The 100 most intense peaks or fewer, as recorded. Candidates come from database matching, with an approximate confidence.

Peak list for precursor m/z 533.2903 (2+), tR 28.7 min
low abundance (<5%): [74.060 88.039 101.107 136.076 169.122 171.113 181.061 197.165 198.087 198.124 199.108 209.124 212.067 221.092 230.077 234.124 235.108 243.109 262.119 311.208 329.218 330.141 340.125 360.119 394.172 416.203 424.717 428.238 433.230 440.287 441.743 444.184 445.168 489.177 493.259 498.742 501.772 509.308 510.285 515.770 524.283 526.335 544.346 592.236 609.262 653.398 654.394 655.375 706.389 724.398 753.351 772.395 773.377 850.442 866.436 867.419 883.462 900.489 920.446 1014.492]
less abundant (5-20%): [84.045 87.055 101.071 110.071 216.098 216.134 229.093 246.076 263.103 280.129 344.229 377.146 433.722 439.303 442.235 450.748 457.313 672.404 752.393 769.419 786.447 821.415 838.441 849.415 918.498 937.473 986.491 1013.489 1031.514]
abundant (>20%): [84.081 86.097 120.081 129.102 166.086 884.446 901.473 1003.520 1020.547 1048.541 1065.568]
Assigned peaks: [(84.05, "immonium Q-NH3"), (84.08, "immonium K-NH3"), (86.10, "immonium L/I"), (87.06, "immonium N"), (101.07, "immonium Q"), (101.11, "a1"), (120.08, "immonium F"), (166.09, "y1"), (198.12, "b2-H2O"), (199.11, "b2-NH3"), (216.13, "b2"), (262.12, "y2-H2O"), (263.10, "y2-NH3"), (280.13, "y2"), (311.21, "internal-SKL-H2O"), (329.22, "internal-SKL"), (330.14, "internal-SQN"), (344.23, "b3"), (377.15, "y3-NH3"), (394.17, "y3"), (439.30, "b4-H2O"), (440.29, "b4-NH3"), (441.74, "b8-H2O 2+"), (442.24, "b8-NH3 2+"), (444.18, "internal-SQNN"), (450.75, "b8 2+"), (457.31, "b4"), (524.28, "parent-H2O 2+"), (526.34, "b5-H2O"), (544.35, "b5"), (592.24, "y5-NH3"), (609.26, "y5"), (654.39, "b6-H2O"), (655.38, "b6-NH3"), (672.40, "b6"), (769.42, "b7-NH3"), (786.45, "b7"), (850.44, "y7"), (883.46, "b8-NH3"), (900.49, "b8"), (920.45, "y8-NH3"), (937.47, "y8"), (1065.57, "parent")]
Peptide: KSKLSQNNF - firm
PTMs: none | Monoisotopic mass: 1064.5615 Da | Error: +4.3 ppm | Share of listed intensity explained: 53% | Protein match: Non-selective voltage-gated ion channel VDAC3 (VDAC3, Q9Y277) | Protein's organism: Homo sapiens | Residues whose order the peaks leave open: none

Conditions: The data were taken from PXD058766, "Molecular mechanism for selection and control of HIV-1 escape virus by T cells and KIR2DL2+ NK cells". The study's record names Homo sapiens and Human immunodeficiency virus 1. Sample conditions: strain: CD4.221-C*12:02; material: B lymphoblastoid cells; treatment: HIV-1 NL4-3 PolV472A infection; genotype: virus Pol V472A mutant; time: 3 days post infection; extract: HLA class I peptides (W6/32 immunoprecipitation); fraction: even fraction pool. The peptides went into the measurement without being digested by a protease. What were the spectra measured on? Q Exactive HF.